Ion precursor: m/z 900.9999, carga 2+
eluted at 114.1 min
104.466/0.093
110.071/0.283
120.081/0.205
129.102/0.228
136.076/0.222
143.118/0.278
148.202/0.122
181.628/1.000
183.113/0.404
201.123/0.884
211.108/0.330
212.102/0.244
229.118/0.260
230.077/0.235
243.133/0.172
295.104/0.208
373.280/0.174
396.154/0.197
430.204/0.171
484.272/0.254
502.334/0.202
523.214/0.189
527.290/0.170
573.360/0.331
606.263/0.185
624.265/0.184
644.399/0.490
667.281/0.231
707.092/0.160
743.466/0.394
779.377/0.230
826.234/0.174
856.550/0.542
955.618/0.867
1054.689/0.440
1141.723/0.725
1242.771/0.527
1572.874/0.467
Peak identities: 373.280 = y3, 573.360 = y5, 644.399 = y6, 743.466 = y7, 856.550 = y8, 955.618 = y9, 1054.689 = y10, 1141.723 = y11, 1242.771 = y12, 1572.874 = y16, 229.118 = b2, 129.102 = y1-H2O, 211.108 = b2-H2O, 201.123 = a2, 230.077 = internal GDG, 243.133 = internal EL
ID: EVGDGTTSVVIVAAELLK 0.99
Modifications: none | Precursor mass error: -1.6 ppm | Cleavages seen: 10 of 17 | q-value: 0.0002

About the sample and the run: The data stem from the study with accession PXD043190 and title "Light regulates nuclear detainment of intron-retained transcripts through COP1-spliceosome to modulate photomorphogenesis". The specimen is from Arabidopsis thaliana. The peptides come from proteins digested with trypsin. Tandem mass spectra were obtained on Orbitrap Fusion by means of HCD fragmentation.